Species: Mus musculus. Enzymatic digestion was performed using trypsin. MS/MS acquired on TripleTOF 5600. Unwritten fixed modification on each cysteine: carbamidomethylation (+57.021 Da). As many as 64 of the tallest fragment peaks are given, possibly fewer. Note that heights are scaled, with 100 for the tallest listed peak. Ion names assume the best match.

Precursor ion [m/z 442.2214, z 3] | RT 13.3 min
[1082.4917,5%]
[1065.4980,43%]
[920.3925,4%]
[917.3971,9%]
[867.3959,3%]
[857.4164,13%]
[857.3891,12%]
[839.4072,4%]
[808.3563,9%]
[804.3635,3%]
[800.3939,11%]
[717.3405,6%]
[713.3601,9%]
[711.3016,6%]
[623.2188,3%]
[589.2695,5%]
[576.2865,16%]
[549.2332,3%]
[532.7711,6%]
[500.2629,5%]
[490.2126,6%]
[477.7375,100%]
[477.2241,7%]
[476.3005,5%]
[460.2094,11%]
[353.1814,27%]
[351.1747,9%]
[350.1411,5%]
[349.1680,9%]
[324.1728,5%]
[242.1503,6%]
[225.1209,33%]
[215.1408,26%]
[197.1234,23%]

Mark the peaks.
y3 +SDK = 349.1680 | y6 +HVQ = 713.3601 | y7 +S = 800.3939 | y8 +G = 857.4164 | y9++ +P = 477.7375 | y4-NH3 = 460.2094 | y8-H2O = 839.4072 | y10-NH3 = 1065.4980 | b2-H2O = 225.1209 | b3-H2O = 353.1814 | a2 = 215.1408 | internal LQ = 242.1503

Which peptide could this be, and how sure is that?
* ELQPGSHVQSDK, probability 0.99

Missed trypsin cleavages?
No missed sites.